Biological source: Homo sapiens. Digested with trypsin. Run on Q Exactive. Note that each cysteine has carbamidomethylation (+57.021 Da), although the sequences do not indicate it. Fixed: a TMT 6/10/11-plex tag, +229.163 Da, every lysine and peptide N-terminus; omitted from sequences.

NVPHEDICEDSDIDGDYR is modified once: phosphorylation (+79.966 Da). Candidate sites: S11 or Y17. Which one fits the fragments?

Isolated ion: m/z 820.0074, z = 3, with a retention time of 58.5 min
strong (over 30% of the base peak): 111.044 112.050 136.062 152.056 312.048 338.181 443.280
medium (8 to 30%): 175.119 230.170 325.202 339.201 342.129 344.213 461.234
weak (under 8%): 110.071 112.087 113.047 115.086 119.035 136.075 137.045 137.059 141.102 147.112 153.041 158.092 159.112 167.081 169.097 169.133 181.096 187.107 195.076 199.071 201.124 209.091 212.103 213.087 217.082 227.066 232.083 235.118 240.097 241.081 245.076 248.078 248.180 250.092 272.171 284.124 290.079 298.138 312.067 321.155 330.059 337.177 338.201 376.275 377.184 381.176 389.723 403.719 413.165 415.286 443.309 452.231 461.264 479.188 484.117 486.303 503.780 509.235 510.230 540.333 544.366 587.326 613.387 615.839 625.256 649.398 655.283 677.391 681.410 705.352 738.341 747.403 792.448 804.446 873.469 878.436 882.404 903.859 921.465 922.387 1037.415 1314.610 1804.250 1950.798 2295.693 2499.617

Localized to S11: NVPHEDICEDS(ph)DIDGDYR. The fragment evidence, y2 at 338.181, y4 at 510.230 and y5 at 625.256, agrees with S11 but not with Y17.

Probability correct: 0.99
Annotation:
110.071  immonium H
112.087  immonium R-NH3
136.075  immonium Y
158.092  y1-NH3
175.119  y1
230.170  whole tag
321.155  y2-NH3
338.181  y2
339.201  b4²⁺
344.213  b1
403.719  b5²⁺
415.286  a2
443.280  b2
452.231  b6-H2O²⁺
461.234  b6²⁺
479.188  int PHED
510.230  y4
540.333  b3
625.256  y5
649.398  a4
677.391  b4
738.341  y6
921.465  b6
922.387  y8-H3PO4
1037.415  y9-H3PO4